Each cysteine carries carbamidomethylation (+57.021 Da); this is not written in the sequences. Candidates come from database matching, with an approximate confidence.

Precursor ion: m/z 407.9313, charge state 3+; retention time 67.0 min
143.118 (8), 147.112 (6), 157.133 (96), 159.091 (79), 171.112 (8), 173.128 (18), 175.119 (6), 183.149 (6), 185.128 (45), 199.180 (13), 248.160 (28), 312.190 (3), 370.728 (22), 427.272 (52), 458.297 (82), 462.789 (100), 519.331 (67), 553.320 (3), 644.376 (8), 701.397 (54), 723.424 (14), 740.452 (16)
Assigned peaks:
- 462.789: y9 2+
- 157.133: a2
- 519.331: y10 2+
- 427.272: y8 2+
- 185.128: b2
- 370.728: y7 2+
- 740.452: y7
- 723.424: y7-NH3
- 171.112: internal IG
- 143.118: internal IG-CO
- 175.119: y1
- 553.320: y5-NH3
Leading candidate: ALIAIGLAARPR (strong, 90%)
Elemental formula: C55H100N18O13; Share of listed intensity explained: 60%; Bond coverage: 5 of 11; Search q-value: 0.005; Order taken from the database: A1-L2, G6-P11

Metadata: The digestion used trypsin. Instrument used: Q Exactive.